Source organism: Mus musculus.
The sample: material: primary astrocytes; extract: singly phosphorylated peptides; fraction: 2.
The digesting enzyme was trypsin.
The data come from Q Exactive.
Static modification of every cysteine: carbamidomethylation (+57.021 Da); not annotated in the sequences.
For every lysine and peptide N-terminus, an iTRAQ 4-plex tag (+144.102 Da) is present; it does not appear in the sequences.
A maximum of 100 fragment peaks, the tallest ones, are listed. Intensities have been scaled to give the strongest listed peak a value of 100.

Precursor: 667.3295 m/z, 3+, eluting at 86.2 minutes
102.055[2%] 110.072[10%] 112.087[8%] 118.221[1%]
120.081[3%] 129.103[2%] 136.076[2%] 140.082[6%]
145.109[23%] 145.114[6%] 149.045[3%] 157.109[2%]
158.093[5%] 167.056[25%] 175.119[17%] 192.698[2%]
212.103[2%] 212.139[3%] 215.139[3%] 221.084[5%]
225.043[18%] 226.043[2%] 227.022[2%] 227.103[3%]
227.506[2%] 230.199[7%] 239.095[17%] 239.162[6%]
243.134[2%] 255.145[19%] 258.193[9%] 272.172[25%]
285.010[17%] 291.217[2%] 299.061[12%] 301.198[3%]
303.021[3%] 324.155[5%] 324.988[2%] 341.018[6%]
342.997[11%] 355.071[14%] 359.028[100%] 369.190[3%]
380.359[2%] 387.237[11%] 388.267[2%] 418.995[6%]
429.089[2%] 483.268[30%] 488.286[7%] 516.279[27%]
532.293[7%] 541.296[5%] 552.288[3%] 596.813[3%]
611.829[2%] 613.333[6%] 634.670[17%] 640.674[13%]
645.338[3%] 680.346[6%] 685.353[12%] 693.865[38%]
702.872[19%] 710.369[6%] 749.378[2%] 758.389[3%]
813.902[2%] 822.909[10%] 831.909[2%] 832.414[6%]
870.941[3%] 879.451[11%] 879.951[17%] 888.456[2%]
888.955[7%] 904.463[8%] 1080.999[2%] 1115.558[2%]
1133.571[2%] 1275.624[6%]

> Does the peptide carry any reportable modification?
Yes, the following: phosphorylation on S11.

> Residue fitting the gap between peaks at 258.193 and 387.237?
A gap of 129.044 fits glutamate (E), residue mass 129.043.

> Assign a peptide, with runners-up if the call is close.
LEEPPELNRQS[Phospho]PNPR
Estimated probability: 99%

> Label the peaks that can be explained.
ion	m/z
imm E	102.055
imm R-NH3	112.087
intact tag	145.109
y1-H2O	157.109
y1-NH3	158.093
y1	175.119
a1	230.199
y2-NH3	255.145
b1	258.193
y2	272.172
int. EPP	324.155
y3-NH3	369.190
b2	387.237
y4	483.268
a3	488.286
b3	516.279
y9-H3PO4²⁺	532.293
y5-H3PO4	552.288
y10-H3PO4²⁺	596.813
b9²⁺	611.829
b4	613.333
precursor-H3PO4³⁺	634.670
y11-H3PO4²⁺	645.338
y6-H3PO4	680.346
y12-H3PO4²⁺	693.865
b11-H3PO4²⁺	710.369
y13-H3PO4²⁺	758.389
y14-H3PO4²⁺	822.909